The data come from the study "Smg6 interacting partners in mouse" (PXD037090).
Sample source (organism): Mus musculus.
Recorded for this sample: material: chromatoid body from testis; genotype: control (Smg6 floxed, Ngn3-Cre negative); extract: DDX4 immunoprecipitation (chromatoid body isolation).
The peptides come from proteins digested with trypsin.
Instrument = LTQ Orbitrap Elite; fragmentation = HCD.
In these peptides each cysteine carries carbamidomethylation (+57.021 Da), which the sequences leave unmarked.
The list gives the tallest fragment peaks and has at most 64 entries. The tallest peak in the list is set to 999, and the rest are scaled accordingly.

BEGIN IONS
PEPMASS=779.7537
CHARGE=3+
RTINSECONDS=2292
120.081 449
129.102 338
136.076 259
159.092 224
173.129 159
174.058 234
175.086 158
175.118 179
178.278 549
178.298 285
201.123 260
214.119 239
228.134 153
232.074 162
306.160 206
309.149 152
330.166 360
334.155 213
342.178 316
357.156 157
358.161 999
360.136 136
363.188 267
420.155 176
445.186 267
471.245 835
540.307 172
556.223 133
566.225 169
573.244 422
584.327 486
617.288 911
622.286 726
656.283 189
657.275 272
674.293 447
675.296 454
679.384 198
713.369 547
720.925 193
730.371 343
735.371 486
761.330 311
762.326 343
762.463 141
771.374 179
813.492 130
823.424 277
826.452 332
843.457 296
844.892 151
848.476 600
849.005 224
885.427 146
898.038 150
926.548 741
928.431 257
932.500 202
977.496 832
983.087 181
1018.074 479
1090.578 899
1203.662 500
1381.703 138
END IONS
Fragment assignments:
174.058 b(1)
175.118 y(1)
309.149 y(5) 2+
617.288 y(5)
730.371 y(6)
843.457 y(7)
1018.074 y(18) 2+
1381.703 b(12)
Sequence: [Acetyl]-MEPAGLEQILKELLLPDTER
Confidence in the match: 90%
Mods: acetylation on the N-terminus | Monoisotopic mass: 2336.2297 Da | Mass error: +4.1 ppm | Bonds covered: 7 of 19 | From protein: Importin-4 (Ipo4, Q8VI75) | Protein positions: 1-20 | Residues whose order the peaks leave open: P3-E12, P16-E19